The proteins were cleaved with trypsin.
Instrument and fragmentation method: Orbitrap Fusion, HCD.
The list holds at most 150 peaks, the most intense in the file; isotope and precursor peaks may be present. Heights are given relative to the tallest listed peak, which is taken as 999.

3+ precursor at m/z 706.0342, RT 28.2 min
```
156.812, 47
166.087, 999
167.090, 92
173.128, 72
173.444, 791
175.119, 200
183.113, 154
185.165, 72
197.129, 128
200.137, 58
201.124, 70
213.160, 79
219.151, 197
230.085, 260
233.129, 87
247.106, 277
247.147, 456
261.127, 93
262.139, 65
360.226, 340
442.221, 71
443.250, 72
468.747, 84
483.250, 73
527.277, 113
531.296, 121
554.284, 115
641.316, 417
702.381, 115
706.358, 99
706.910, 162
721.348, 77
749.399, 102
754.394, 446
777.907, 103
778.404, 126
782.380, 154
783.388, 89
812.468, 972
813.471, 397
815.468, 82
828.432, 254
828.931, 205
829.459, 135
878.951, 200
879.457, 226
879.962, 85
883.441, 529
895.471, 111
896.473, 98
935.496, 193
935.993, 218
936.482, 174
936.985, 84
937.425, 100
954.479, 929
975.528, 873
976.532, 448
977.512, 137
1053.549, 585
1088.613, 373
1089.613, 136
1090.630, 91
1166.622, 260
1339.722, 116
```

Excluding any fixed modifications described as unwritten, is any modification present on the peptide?
Yes, the following: oxidation on M2.

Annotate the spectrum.
175.12,y1 +R
531.30,y5
812.47,y8 +PAL
975.53,y9 +Y
1088.61,y10 +I
1339.72,y13 +GGH
749.40,y15(2+) +GT
777.91,y16(2+) +G
828.43,y17(2+) +T
878.95,y18(2+) +T
935.50,y19(2+) +L
247.11,b2 +VM(ox)
183.11,b2-CH4SO
778.40,y16(2+) 13C
813.47,y8 13C
828.93,y17(2+) 13C
879.46,y18(2+) 13C
879.96,y18(2+) 13C2
935.99,y19(2+) 13C
976.53,y9 13C
1089.61,y10 13C

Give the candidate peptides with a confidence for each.
1. VM(ox)LTTGGTGGHIYPALAVADR (prob. 0.99)
Probable co-eluting peptide: VFIVAEISANHGR (2+, m/z 706.89): b2 247.15, y5 554.28, y6 641.32, y7 754.39, y8 883.44, y9 954.48, y10 1053.55